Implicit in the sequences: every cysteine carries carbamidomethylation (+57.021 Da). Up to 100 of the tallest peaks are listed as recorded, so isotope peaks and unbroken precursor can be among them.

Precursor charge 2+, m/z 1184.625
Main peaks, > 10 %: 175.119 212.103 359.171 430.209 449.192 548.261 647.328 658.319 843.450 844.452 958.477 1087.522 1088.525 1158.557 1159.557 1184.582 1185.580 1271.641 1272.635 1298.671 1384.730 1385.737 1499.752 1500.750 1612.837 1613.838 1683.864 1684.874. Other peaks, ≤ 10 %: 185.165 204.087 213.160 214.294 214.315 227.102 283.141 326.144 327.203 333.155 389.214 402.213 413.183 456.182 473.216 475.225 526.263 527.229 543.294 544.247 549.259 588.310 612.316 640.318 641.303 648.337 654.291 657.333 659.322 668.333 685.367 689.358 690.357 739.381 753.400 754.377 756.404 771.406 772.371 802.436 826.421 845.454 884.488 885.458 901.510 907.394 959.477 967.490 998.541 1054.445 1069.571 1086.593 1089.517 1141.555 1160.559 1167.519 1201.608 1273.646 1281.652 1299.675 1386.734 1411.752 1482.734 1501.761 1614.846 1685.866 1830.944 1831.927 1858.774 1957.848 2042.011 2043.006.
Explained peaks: y1 = 175.119; a2 = 185.165; int(NP) = 212.103; b2 = 213.160; int(NPN) = 326.144; b3 = 327.203; int(NFA) = 333.155; int(PNF) = 359.171; int(PNFA) = 430.209; y3 = 449.192; int(NPNF) = 473.216; int(PNFAI) = 543.294; y4 = 548.261; y4 isotope = 549.259; y5 = 647.328; y5 isotope = 648.337; int(PNFAID) = 658.319; int(PNFAID) isotope = 659.322; b6 = 685.367; b7-NH3 = 739.381; b7 = 756.404; y7-NH3 = 826.421; y7 = 843.450; y7 isotope = 844.452; y7 2nd isotope = 845.454; y8 = 958.477; y8 isotope = 959.477; b9-NH3 = 967.490; y9 = 1087.522; y9 isotope = 1088.525; y10 = 1158.557; y10 isotope = 1159.557; y10 2nd isotope = 1160.559; y11 = 1271.641; y11 isotope = 1272.635; y11 2nd isotope = 1273.646; y12 = 1384.730; y12 isotope = 1385.737; y12 2nd isotope = 1386.734; y13-NH3 = 1482.734; y13 = 1499.752; y13 isotope = 1500.750; y13 2nd isotope = 1501.761; y14 = 1612.837; y14 isotope = 1613.838; y14 2nd isotope = 1614.846; y15 = 1683.864; y15 isotope = 1684.874; y15 2nd isotope = 1685.866; y16 = 1830.944
Leading candidate: LVNPNFAIDLIAEDPVVVCNR
Estimated confidence: 0.99
Formula: C105H170N28O32S | Calculated mass: 2367.2257 Da | Explained intensity: 75% | From protein: Zinc finger CHCC-type domain-containing protein (DPMN_035591, A0A9D4M7U7) | Position in protein: 62-82 | Organism: Dreissena polymorpha | Measured neutral mass: 2367.235 Da

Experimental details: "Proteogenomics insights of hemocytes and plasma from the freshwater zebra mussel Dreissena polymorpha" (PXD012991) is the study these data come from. The sample derives from Dreissena polymorpha. Peptides were generated by digestion with trypsin. Recorded on Q Exactive.